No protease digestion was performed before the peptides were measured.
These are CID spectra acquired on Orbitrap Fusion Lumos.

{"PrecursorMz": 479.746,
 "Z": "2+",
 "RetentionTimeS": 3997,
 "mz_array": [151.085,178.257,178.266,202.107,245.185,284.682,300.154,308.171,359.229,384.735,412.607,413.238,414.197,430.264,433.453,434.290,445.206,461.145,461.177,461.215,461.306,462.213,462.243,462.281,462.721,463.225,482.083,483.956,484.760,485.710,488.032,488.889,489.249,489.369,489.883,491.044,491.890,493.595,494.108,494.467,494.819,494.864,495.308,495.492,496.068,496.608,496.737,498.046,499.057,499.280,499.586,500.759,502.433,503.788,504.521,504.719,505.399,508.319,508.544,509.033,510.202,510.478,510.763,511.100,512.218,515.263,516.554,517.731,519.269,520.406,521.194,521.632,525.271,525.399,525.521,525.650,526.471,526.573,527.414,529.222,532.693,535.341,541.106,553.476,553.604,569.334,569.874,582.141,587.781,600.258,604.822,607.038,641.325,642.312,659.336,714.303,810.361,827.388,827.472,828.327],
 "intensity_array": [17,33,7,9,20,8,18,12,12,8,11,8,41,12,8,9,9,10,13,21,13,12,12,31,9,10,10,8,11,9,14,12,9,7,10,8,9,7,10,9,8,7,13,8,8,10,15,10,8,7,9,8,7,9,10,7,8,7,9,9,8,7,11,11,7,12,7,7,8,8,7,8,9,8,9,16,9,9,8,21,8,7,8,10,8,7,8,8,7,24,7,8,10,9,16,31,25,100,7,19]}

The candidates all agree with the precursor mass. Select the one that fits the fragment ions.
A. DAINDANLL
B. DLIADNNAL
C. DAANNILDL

DAINDANLL (A). The matched b and y ions number 10 for A, 3 for B and 1 for C.

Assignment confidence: confident
Matched peaks: 245.185 = y2 | 300.154 = b3 | 359.229 = y3 | 413.238 = y4-17 | 414.197 = b4 | 430.264 = y4 | 529.222 = b5 | 600.258 = b6 | 641.325 = y6-18 | 642.312 = y6-17 | 659.336 = y6 | 714.303 = b7 | 810.361 = b8-17 | 827.388 = b8